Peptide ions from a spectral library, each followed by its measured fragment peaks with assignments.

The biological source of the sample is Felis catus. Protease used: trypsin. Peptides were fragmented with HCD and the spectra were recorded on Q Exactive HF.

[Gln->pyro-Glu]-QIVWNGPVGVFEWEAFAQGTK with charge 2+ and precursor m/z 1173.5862
peak 167.080 I=180
peak 169.097 I=214
peak 169.133 I=619
peak 170.060 I=165
peak 171.113 I=208
peak 173.128 I=182
peak 175.119 I=734
peak 183.149 I=502
peak 187.087 I=315
peak 197.128 I=692 = a2
peak 201.123 I=290
peak 204.087 I=170
peak 211.145 I=206
peak 212.102 I=180
peak 213.086 I=592
peak 214.119 I=199
peak 216.097 I=221
peak 217.082 I=125
peak 219.111 I=139 = int. AF
peak 226.120 I=288
peak 228.133 I=172
peak 229.119 I=204
peak 230.115 I=133
peak 240.133 I=169
peak 242.150 I=217
peak 243.134 I=175
peak 244.092 I=192
peak 247.146 I=234
peak 248.162 I=161 = y2
peak 254.150 I=292 = int. GPV
peak 258.143 I=182
peak 261.160 I=172
peak 268.166 I=151
peak 270.144 I=141
peak 284.101 I=275
peak 286.153 I=188 = int. VW
peak 301.128 I=321 = int. WN
peak 305.181 I=865 = y3
peak 310.137 I=173
peak 310.210 I=132
peak 341.145 I=196
peak 351.164 I=188
peak 351.210 I=176
peak 353.217 I=182 = int. PVGV
peak 358.150 I=260 = int. WNG
peak 400.202 I=139
peak 401.022 I=137
peak 401.217 I=175
peak 408.185 I=171
peak 410.239 I=208
peak 416.219 I=153 = y4-NH3
peak 433.241 I=275 = y4
peak 465.244 I=137
peak 467.186 I=191
peak 504.275 I=875 = y5
peak 505.286 I=148
peak 507.256 I=220
peak 509.252 I=265
peak 510.268 I=545 = b4
peak 522.271 I=134
peak 537.252 I=146
peak 585.304 I=146
peak 609.315 I=186
peak 651.344 I=720 = y6
peak 681.335 I=1000 = b6
peak 722.377 I=823 = y7
peak 805.926 I=153
peak 833.421 I=142 = y15 2+
peak 851.418 I=639 = y8
peak 862.398 I=152
peak 917.488 I=136
peak 970.446 I=167
peak 1037.492 I=597 = y9
peak 1166.544 I=647 = y10
peak 1229.990 I=161
peak 1254.638 I=185
peak 1273.614 I=191
peak 1313.614 I=859 = y11
peak 1412.677 I=232 = y12
peak 1469.693 I=678 = y13
peak 1470.730 I=182
peak 1722.842 I=226 = y16
Estimated confidence: 99%

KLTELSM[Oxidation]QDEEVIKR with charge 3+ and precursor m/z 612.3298
peak 86.097 I=559 = immonium L/I
peak 101.071 I=146 = immonium Q
peak 102.055 I=151 = immonium E
peak 104.054 I=50 = immonium M
peak 110.072 I=358
peak 120.081 I=196
peak 129.093 I=54
peak 129.103 I=1000
peak 130.086 I=152
peak 136.076 I=342
peak 147.113 I=146
peak 159.113 I=46
peak 171.077 I=31
peak 171.113 I=33
peak 173.128 I=36
peak 175.119 I=323 = y1
peak 185.164 I=30
peak 187.144 I=44
peak 197.128 I=39
peak 197.165 I=50
peak 201.123 I=71
peak 207.113 I=261
peak 209.152 I=79
peak 209.175 I=51
peak 213.161 I=44
peak 215.138 I=76
peak 217.081 I=40
peak 217.136 I=55
peak 231.097 I=148
peak 235.075 I=33
peak 235.107 I=52
peak 240.134 I=31
peak 242.151 I=129
peak 242.186 I=49 = b2
peak 243.134 I=34
peak 245.076 I=31
peak 254.149 I=213
peak 272.161 I=43
peak 283.142 I=48
peak 286.189 I=43 = y2-NH3
peak 289.159 I=35
peak 303.215 I=55 = y2
peak 326.170 I=47
peak 337.189 I=43
peak 341.220 I=54
peak 371.229 I=54
peak 382.210 I=42
peak 396.228 I=31
peak 416.296 I=61 = y3
peak 468.412 I=36
peak 472.278 I=41 = b4
peak 515.369 I=137 = y4
peak 531.762 I=38 = b9 2+
peak 540.909 I=138
peak 574.291 I=32
peak 615.275 I=49
peak 633.313 I=41
peak 644.409 I=63 = y5
peak 645.422 I=31
peak 755.442 I=43 = y6-H2O
peak 773.444 I=48 = y6
peak 888.479 I=60 = y7
peak 1016.521 I=38
Estimated confidence: 99%